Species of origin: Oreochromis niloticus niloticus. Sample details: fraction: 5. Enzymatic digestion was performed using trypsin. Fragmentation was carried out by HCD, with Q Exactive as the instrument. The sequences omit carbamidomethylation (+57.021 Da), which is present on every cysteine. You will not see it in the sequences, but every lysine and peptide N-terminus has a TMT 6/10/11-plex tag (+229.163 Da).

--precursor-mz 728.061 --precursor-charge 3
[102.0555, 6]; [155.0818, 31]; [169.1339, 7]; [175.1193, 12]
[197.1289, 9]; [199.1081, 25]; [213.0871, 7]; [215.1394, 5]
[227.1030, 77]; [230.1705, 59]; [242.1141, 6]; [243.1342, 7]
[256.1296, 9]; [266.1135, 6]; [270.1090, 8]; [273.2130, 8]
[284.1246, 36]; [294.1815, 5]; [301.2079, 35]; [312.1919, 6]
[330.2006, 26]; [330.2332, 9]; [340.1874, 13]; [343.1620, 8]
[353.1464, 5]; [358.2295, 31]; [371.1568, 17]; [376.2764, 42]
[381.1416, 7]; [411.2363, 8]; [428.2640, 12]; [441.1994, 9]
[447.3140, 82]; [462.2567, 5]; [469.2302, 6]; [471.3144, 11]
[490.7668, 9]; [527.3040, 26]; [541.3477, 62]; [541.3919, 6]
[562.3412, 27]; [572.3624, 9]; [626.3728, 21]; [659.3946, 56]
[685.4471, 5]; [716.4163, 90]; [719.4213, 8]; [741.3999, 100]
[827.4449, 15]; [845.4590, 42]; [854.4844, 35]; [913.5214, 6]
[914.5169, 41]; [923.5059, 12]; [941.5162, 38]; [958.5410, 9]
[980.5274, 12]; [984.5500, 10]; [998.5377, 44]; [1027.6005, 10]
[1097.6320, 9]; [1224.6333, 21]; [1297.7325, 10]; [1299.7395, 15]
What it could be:
  APEVDISGPEIEGPDAK (very strong, 99%)
PTMs: only the fixed ones
Calculated monoisotopic mass: 2181.1571 Da
Share of listed intensity explained: 76%
Protein match: AHNAK nucleoprotein (AHNAK, A0A669F3B5)
Protein's organism: Oreochromis niloticus
Labelled peaks: [(376.2764, "y1"), (447.3140, "y2"), (562.3412, "y3"), (659.3946, "y4"), (330.2006, "y4²⁺"), (716.4163, "y5"), (845.4590, "y6"), (958.5410, "y7"), (301.2079, "b1"), (527.3040, "b3"), (626.3728, "b4"), (741.3999, "b5"), (854.4844, "b6"), (941.5162, "b7"), (998.5377, "b8"), (1224.6333, "b10"), (827.4449, "y6-H2O"), (923.5059, "b7-H2O"), (980.5274, "b8-H2O"), (273.2130, "a1"), (913.5214, "a7"), (155.0818, "int(GP)"), (199.1081, "int(PE-CO)"), (213.0871, "int(PD)"), (215.1394, "int(EI-CO)"), (227.1030, "int(PE)"), (242.1141, "int(SGP)"), (243.1342, "int(EI)"), (266.1135, "int(GPE-H2O)"), (270.1090, "int(GPD)"), (284.1246, "int(GPE)"), (340.1874, "int(PEI)"), (371.1568, "int(SGPE)"), (441.1994, "int(PEVD)"), (469.2302, "int(PEIE)"), (102.0555, "imm E"), (230.1705, "intact tag")]